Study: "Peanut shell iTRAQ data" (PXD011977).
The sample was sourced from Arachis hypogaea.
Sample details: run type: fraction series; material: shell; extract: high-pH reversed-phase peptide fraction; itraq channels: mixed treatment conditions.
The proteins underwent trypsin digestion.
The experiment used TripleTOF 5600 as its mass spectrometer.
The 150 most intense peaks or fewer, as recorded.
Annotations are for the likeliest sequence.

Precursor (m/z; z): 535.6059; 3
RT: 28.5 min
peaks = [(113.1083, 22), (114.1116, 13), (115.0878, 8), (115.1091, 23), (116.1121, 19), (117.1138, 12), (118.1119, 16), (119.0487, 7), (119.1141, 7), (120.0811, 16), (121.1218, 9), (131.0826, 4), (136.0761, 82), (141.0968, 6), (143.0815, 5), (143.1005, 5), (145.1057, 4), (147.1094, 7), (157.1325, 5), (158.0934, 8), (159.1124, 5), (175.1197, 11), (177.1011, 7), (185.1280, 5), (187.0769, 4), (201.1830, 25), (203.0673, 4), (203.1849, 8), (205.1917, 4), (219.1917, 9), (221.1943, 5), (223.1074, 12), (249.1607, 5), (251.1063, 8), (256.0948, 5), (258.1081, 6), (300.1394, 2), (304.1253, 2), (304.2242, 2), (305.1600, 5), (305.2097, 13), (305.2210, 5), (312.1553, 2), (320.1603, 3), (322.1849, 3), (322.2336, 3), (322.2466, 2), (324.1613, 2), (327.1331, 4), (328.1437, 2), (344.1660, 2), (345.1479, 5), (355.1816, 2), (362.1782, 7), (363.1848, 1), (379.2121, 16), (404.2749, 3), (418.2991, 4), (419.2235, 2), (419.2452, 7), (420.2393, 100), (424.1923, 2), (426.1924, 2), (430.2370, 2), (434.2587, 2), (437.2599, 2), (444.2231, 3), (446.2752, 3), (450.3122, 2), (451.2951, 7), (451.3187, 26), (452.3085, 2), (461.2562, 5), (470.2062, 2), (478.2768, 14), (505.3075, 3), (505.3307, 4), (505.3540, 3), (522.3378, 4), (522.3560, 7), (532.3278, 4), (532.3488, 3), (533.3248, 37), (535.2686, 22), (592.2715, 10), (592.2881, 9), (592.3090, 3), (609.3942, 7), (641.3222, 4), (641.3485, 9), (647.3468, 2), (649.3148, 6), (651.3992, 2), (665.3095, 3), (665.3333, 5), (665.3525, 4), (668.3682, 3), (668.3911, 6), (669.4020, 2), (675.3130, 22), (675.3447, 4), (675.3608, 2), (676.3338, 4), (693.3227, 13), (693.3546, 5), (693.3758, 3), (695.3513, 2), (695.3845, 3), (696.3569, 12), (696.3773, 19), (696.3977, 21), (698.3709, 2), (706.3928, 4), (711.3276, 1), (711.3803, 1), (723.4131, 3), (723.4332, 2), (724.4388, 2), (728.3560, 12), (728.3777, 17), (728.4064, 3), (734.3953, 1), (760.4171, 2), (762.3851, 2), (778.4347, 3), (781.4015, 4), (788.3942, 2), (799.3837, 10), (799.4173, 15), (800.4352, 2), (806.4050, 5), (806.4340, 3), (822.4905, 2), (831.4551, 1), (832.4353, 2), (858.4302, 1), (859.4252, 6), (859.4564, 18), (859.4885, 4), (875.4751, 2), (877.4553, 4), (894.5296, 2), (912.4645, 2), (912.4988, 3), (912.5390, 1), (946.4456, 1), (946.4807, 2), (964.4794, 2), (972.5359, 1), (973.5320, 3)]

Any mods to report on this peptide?
Yes, namely an iTRAQ 8-plex tag on the N-terminus.

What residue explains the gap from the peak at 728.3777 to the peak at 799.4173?
With a residue mass of 71.0371, alanine (A) matches the gap of 71.0396.

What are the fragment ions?
175.1197 is y1; 322.1849 is y2; 379.2121 is y3; 478.2768 is y4; 641.3485 is y5; 728.3777 is y6; 799.4173 is y7; 912.4988 is y8; 420.2393 is b1; 592.2881 is b3; 693.3227 is b4; 806.4340 is b5; 877.4553 is b6; 964.4794 is b7; 158.0934 is y1-NH3; 305.1600 is y2-NH3; 362.1782 is y3-NH3; 461.2562 is y4-NH3; 781.4015 is y7-H2O; 675.3130 is b4-H2O; 788.3942 is b5-H2O; 859.4564 is b6-H2O; 946.4807 is b7-H2O; 157.1325 is internal-LA-CO; 185.1280 is internal-LA; 320.1603 is internal-YVG; 136.0761 is Y immonium; 113.1083 is reporter ion; 114.1116 is reporter ion; 115.1091 is reporter ion; 116.1121 is reporter ion; 117.1138 is reporter ion; 118.1119 is reporter ion; 119.1141 is reporter ion; 121.1218 is reporter ion; 363.1848 is y3-NH3 M+1

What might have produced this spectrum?
[+304.2054]-DDGTLASYVGFR [very high]